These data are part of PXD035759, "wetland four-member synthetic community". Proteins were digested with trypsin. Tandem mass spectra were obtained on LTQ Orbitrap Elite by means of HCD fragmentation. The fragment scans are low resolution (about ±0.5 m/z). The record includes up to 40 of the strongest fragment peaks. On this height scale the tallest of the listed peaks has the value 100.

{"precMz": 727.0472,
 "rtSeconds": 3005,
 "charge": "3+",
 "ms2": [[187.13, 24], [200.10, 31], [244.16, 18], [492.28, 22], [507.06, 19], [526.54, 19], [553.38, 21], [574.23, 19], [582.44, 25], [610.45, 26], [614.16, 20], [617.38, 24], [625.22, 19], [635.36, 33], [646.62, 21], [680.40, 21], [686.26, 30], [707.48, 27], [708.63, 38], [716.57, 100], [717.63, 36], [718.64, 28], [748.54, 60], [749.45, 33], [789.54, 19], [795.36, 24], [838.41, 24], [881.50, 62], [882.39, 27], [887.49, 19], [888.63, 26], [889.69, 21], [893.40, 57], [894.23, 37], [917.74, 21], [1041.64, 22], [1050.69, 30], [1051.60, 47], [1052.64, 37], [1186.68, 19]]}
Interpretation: DKYLDIPPSVGISNVTDFAK, 90%
Mods: none; Molecular formula: C99H155N23O32; Monoisotopic mass: 2178.1208 Da; Error: -0.5 ppm; Matched intensity: 49%; From protein: eCIS core domain-containing protein (Ccel_2196, B8I4N4); Position in protein: 402-421; Organism: Ruminiclostridium cellulolyticum; Order not fixed by the main ion series: D1-K2, Y3-D5, P7-V10, G11-I12, S13-N14, V15-K20
Ion assignments: {"y2-H2O": 200.10, "b2": 244.16, "a4": 492.28, "y10 2+": 526.54, "y12-H2O 2+": 610.45, "b5-H2O": 617.38, "b5": 635.36, "y6": 680.40, "y14-H2O 2+": 707.48, "y14 2+": 716.57, "b6": 748.54, "b6 M+1": 749.45, "y8": 881.50, "y8 M+1": 882.39, "y10": 1051.60, "y10 M+1": 1052.64}